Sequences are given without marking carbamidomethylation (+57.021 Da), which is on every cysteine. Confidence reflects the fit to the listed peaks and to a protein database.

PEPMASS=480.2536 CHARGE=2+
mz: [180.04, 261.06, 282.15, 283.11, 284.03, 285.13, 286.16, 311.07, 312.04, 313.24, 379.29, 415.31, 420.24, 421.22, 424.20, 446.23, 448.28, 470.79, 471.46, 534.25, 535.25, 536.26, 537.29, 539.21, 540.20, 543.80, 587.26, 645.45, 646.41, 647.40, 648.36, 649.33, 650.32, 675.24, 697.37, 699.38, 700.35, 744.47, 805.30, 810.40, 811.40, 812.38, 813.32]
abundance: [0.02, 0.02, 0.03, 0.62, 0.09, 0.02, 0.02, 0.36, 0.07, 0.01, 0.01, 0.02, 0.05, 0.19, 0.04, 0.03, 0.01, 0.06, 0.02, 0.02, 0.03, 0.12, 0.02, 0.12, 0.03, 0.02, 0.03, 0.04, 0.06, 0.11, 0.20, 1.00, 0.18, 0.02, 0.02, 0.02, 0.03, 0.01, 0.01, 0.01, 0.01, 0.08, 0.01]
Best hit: IFCLDGVK(+8.01) (toss-up)
Observed mass: 958.493 Da
Matched peaks:
b5+: 649.33
y3+: 311.07
b3+: 421.22
b5+ isotope: 650.32
y5+: 539.21
y5+ isotope: 540.20

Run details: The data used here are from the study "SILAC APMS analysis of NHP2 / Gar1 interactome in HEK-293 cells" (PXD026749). The sample originates from Homo sapiens. Affinity purification coupled to triple SILAC quantification was used to map the interactomes of the box H/ACA RNP core proteins NHP2 and GAR1 in human cells, to identify assembly intermediates and associated factors. GFP-tagged baits were induced for 3 h in stable cell lines, and GFP-Trap immunoprecipitates from differently labelled control and bait cells were pooled and analysed together. Experimental condition: strain: HEK293 Flp-In T-REx; material: GFP-Trap immunoprecipitate from whole-cell extract; treatment: doxycycline induction of GFP-tagged bait; time: 3 h induction; extract: SDS-PAGE gel slices, in-gel trypsin digest; mixed silac conditions: parental control cells (light), GFP-NHP2 (medium), GFP-GAR1 (heavy). Cleavage enzyme: trypsin. Acquisition instrument: LTQ Orbitrap Elite. Expect fragment mass errors of up to 0.5 m/z.